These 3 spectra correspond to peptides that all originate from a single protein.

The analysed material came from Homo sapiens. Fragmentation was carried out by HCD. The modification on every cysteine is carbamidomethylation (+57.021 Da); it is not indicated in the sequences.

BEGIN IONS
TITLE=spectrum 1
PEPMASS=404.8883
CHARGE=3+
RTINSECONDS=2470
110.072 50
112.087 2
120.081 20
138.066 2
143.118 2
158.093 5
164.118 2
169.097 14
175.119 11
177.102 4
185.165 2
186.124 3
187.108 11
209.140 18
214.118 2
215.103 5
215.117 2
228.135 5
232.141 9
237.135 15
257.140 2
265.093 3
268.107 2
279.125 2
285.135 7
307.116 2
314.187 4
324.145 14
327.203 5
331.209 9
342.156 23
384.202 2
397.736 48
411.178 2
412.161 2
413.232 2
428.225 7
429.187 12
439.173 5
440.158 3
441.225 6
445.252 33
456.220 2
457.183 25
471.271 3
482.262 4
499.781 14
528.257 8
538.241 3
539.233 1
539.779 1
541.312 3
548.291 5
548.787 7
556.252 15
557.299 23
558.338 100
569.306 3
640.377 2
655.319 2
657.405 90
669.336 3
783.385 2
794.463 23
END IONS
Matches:
- VDGFHVINVGR (confidence 99%)
Annotation:
110.072	immonium H
112.087	immonium R-NH3
120.081	immonium F
158.093	y1-NH3
175.119	y1
186.124	int(NV-CO)
187.108	a2
209.140	int(HV-CO)
214.118	int(NV)
215.103	b2
215.117	y2-NH3
228.135	int(IN)
232.141	y2
237.135	int(HV)
257.140	int(FH-CO)
285.135	int(FH)
327.203	int(VIN)
331.209	y3
342.156	int(GFH)
384.202	int(FHV)
397.736	y7++
428.225	y4-NH3
441.225	int(GFHV)
445.252	y4
457.183	int(DGFH)
471.271	y8++
499.781	y9++
528.257	a5
538.241	b5-H2O
541.312	y5-NH3
548.291	y10-H2O++
548.787	y10-NH3++
556.252	b5
557.299	y10++
558.338	y5
640.377	y6-NH3
655.319	b6
657.405	y6
794.463	y7

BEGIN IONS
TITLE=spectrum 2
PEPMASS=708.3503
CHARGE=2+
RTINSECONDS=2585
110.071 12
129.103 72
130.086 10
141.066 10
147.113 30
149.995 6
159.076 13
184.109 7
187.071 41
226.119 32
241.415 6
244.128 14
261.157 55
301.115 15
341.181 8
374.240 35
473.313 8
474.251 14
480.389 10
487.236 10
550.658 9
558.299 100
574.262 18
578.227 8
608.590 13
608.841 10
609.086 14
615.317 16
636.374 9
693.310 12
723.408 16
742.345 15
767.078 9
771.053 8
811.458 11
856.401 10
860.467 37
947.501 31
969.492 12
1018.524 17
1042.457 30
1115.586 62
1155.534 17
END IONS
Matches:
- GENPASHSYVLNK (confidence 99%)
Annotation:
110.071	immonium H
129.103	y1-H2O
130.086	y1-NH3
147.113	y1
159.076	a2
187.071	b2
244.128	y2-NH3
261.157	y2
301.115	b3
374.240	y3
473.313	y4
474.251	y8++
558.299	y10++
615.317	y11++
636.374	y5
723.408	y6
860.467	y7
947.501	y8
1018.524	y9
1042.457	b10
1115.586	y10
1155.534	b11

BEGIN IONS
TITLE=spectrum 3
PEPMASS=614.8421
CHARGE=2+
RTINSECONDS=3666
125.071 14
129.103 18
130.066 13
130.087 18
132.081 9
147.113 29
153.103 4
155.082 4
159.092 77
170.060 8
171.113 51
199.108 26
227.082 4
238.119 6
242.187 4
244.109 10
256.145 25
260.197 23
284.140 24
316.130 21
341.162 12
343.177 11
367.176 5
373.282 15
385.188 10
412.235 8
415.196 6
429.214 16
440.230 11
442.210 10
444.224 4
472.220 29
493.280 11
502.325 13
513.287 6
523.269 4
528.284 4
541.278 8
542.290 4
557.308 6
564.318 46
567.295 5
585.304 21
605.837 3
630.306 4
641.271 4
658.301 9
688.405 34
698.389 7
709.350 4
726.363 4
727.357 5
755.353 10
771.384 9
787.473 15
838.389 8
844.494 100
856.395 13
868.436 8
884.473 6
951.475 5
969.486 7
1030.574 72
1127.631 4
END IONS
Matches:
- TPWGVWEIIK (confidence 99%)
Annotation:
129.103	y1-H2O
130.087	y1-NH3
147.113	y1
159.092	immonium W
171.113	a2
199.108	b2
242.187	y2-H2O
244.109	int(WG)
256.145	int(PW-CO)
260.197	y2
284.140	int(PW)
316.130	int(WE)
341.162	int(PWG)
343.177	int(WGV)
367.176	b3-H2O
373.282	y3
385.188	b3
415.196	int(VWE)
429.214	int(WEI)
440.230	int(PWGV)
442.210	b4
472.220	int(GVWE)
502.325	y4
513.287	a5
523.269	b5-H2O
528.284	int(VWEI)
541.278	b5
564.318	y9++
605.837	parent-H2O++
688.405	y5
709.350	b6-H2O
727.357	b6
755.353	int(PWGVWE)
787.473	y6
838.389	b7-H2O
844.494	y7
856.395	b7
951.475	b8-H2O
969.486	b8
1030.574	y8
1127.631	y9

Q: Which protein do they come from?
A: Bifunctional methylenetetrahydrofolate dehydrogenase/cyclohydrolase, mitochondrial (MTHFD2, P13995).

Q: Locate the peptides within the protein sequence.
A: GENPASHSYVLNK (76-88), VDGFHVINVGR (154-164), TPWGVWEIIK (176-185).

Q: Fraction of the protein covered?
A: Residue count: 34 covered of 350 total (10%).